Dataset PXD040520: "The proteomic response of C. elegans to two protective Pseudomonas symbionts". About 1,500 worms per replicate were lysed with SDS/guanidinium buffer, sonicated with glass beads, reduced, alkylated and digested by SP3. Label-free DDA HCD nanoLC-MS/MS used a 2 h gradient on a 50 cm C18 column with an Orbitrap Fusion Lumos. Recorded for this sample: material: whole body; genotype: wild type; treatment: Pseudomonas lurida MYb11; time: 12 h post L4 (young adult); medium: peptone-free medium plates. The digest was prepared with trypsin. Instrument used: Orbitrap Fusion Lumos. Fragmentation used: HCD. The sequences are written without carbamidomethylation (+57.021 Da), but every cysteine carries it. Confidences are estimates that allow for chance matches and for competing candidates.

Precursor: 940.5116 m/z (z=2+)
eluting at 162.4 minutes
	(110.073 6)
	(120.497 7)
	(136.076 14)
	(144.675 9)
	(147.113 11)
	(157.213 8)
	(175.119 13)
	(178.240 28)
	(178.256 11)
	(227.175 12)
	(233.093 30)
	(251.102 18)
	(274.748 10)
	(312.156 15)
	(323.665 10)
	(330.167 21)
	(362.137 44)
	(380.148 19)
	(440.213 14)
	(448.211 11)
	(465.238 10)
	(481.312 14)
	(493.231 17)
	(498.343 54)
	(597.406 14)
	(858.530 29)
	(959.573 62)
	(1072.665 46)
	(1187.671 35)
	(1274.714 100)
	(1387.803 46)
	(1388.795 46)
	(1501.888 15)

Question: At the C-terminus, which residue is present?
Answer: Arginine, i.e. R.

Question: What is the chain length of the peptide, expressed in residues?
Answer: Peptide length = 16 residues.

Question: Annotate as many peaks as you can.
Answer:
y1 +R: 175.12
y4 +PIL: 498.34
y5 +V: 597.41
y7 +FN: 858.53
y8 +T: 959.57
y9 +I: 1072.67
y10 +D: 1187.67
y11 +S: 1274.71
y12 +L: 1387.80
b2 +YS: 251.10
b3 +E: 380.15
b4 +L: 493.23
y4-NH3: 481.31
b2-H2O: 233.09
b3-H2O: 362.14
a4: 465.24
int. LL: 227.18
int. SEL-H2O: 312.16
int. SEL: 330.17
Y immonium: 136.08
y12 13C: 1388.80

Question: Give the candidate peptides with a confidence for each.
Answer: YSELLSDITFNVPILR (prob. 99%)